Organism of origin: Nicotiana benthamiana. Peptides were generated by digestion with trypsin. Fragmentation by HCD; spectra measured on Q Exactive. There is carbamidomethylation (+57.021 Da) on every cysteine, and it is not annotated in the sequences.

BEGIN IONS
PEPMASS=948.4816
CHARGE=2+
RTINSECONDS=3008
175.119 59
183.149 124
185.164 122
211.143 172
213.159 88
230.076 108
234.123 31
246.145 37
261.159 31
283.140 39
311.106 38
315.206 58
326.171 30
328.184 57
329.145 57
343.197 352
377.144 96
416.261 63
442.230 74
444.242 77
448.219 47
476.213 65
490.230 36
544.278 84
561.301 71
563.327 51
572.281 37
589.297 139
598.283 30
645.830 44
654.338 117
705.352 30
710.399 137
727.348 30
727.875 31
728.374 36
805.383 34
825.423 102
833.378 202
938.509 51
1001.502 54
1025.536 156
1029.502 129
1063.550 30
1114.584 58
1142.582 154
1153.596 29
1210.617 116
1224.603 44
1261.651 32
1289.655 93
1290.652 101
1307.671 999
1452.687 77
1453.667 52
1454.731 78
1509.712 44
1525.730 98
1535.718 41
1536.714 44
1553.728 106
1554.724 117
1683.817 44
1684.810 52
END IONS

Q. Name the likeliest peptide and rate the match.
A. IVDNFPGQSIDFFGALR
Match confidence: good

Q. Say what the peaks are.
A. 175.119: y1+ | 416.261: y4+ | 563.327: y5+ | 710.399: y6+ | 825.423: y7+ | 938.509: y8+ | 1025.536: y9+ | 1153.596: y10+ | 1210.617: y11+ | 1307.671: y12+ | 654.338: y12++ | 1454.731: y13+ | 727.875: y13++ | 1683.817: y15+ | 213.159: b2+ | 328.184: b3+ | 442.230: b4+ | 589.297: b5+ | 1289.655: y12-H2O+ | 1290.652: y12-NH3+ | 645.830: y12-NH3++ | 185.164: a2+ | 561.301: a5+ | 230.076: int. DN | 283.140: int. PGQ | 329.145: int. VDN | 377.144: int. DNF | 476.213: int. VDNF | 598.283: int. PGQSID | 728.374: y13++ isotope | 1684.810: y15+ isotope

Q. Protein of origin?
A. Ribulose bisphosphate carboxylase/oxygenase activase 1, chloroplastic (Q40460, Nicotiana tabacum), residues 337 to 353; it is shared, with other genes numbering 2.